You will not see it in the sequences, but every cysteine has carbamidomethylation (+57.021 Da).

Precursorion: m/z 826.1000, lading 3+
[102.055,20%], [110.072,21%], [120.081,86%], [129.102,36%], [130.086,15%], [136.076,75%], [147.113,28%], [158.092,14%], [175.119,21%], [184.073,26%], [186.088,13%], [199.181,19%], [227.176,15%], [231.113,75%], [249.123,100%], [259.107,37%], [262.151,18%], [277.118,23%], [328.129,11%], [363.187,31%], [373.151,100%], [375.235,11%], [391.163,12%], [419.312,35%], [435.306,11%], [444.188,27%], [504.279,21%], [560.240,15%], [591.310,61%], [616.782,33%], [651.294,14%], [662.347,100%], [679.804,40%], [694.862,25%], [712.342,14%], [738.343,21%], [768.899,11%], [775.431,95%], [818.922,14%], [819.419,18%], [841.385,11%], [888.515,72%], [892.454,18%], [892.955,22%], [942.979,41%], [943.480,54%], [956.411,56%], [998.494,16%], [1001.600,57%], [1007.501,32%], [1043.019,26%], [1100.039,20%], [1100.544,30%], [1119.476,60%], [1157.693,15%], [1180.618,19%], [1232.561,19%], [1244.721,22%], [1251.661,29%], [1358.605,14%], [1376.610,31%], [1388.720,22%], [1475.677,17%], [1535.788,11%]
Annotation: 102.06 immonium E, 110.07 immonium H, 120.08 immonium F, 136.08 immonium Y, 158.09 y1-NH3, 175.12 y1, 199.18 internal-LI-CO, 227.18 internal-LI, 262.15 y2, 375.24 y3, 504.28 y4, 560.24 b9 2+, 591.31 y5, 616.78 b10 2+, 651.29 b11-H2O 2+, 662.35 y6, 679.80 b12-H2O 2+, 712.34 b6, 738.34 b13 2+, 775.43 y7, 841.39 b7, 888.52 y8, 956.41 b8, 1001.60 y9, 1119.48 b9, 1157.69 y11, 1232.56 b10, 1244.72 y12, 1358.61 b12-H2O, 1376.61 b12, 1475.68 b13
Proposed peptides:
1. [Carbamyl]-GFHLDVEDYLSGVLILASELSR, 99%
Modified residues: carbamylation on the N-terminus
Calculated monoisotopic mass: 2475.2646 Da
Observed mass: 2475.278 Da
Order not shown by the fragments: G1-V6

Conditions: Sampled organism(s): Homo sapiens. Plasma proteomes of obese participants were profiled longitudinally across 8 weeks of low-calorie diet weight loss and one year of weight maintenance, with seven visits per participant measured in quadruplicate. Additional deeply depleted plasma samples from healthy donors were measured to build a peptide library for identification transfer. Recorded for this sample: material: blood plasma; clinical group: obesity; extract: undepleted plasma digest. Digestion was done with trypsin. Spectra were acquired by HCD fragmentation.